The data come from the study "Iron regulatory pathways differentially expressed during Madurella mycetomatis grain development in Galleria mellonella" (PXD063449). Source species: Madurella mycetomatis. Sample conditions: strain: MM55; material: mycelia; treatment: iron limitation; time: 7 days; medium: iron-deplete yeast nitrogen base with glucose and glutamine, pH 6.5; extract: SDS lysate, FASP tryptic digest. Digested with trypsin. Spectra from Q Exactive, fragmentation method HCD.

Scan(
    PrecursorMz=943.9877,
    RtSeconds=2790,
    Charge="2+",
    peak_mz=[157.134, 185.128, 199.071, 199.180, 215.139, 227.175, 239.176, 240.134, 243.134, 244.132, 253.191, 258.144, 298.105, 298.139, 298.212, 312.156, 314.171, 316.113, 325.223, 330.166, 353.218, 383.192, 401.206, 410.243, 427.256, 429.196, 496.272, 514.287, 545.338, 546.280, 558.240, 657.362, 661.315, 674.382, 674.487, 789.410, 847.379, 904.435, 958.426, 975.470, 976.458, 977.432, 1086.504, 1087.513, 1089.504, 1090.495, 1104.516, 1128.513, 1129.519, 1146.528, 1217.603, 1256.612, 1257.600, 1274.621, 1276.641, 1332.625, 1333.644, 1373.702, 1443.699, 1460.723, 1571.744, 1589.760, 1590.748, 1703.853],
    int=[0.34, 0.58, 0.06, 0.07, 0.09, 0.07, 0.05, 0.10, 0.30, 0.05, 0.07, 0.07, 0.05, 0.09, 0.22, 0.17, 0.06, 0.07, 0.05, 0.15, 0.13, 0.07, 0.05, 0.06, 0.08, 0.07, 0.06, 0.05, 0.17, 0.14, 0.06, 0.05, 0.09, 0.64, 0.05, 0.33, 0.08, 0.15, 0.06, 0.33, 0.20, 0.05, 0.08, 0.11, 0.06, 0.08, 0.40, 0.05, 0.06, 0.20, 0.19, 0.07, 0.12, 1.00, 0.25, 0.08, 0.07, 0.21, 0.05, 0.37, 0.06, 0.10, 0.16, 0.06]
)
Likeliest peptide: ALLESVGIEADDERLEK
Probability correct: 0.99
Matched intensity: 70%
From protein: 60S acidic ribosomal protein P2 (MMYC01_206726, A0A175W089)
Species: Madurella mycetomatis
Precursor neutral mass: 1885.961 Da
Order not shown by the fragments: A1-L2, R14-K17
Ions assigned:
ion	m/z
y4	545.338
y5	674.382
y6	789.410
y7	904.435
y8	975.470
y9	1104.516
y10	1217.603
y11	1274.621
y13	1460.723
y14	1589.760
b2	185.128
b3	298.212
b4	427.256
b5	514.287
y2-H2O	258.144
y5-NH3	657.362
y9-H2O	1086.504
y11-H2O	1256.612
y11-NH3	1257.600
y13-NH3	1443.699
y14-H2O	1571.744
b5-H2O	496.272
a2	157.134
internal LL-CO	199.180
internal LE-CO	215.139
internal LL	227.175
internal LE	243.134
internal EAD-H2O	298.105
internal LES-H2O	312.156
internal IEA	314.171
internal EAD	316.113
internal LES	330.166
internal IEAD	429.196